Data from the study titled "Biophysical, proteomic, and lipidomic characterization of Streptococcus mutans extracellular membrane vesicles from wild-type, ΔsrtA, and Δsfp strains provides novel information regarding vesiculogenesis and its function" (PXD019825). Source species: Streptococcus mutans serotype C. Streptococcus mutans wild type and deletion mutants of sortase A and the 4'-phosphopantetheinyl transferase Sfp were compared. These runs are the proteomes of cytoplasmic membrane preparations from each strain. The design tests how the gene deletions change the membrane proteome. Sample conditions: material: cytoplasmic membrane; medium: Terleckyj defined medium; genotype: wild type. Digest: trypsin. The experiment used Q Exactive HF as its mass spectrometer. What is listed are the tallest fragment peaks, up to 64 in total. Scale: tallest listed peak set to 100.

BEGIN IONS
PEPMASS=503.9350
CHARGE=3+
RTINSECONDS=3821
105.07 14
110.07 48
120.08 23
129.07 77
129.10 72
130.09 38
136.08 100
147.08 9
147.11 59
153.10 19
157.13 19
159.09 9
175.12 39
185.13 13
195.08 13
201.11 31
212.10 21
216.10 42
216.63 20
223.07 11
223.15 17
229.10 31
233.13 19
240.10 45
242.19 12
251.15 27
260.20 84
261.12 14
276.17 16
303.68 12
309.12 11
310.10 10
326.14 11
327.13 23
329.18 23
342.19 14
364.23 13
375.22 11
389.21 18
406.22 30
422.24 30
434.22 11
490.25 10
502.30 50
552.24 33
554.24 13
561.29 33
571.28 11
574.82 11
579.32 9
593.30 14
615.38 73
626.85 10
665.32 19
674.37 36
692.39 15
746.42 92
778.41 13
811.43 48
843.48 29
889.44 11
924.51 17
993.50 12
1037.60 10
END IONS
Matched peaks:
y2: 260.20
y1-H2O: 129.10
y1: 147.11
immonium H: 110.07
y7: 811.43
b2-H2O: 240.10
y1-NH3: 130.09
y6: 674.37
y5: 561.29
y7^2: 406.22
SQL internal: 329.18
b3-H2O: 327.13
y8: 924.51
LIH internal: 364.23
y2-H2O: 242.19
y10-NH3^2: 574.82
y3: 375.22
y9: 1037.60
y4: 490.25
y11^2: 626.85
Best hit: EQSQLIHLADDLK
Reliability: high
Competing matches: n/a
Modifications: none | Formula: C65H108N18O23 | Monoisotopic mass: 1508.7835 Da | Precursor mass error: -0.2 ppm | Share of listed intensity explained: 37% | Bonds covered: 10 of 12 | Protein match: ATP-dependent Clp protease ATP-binding subunit (IGS65_005135, A0AAX1JZI0) | Residues: 438-450 | Species: Streptococcus mutans | Observed mass: 1508.783 Da | Residues the ladder does not order: E1-Q2, S3-Q4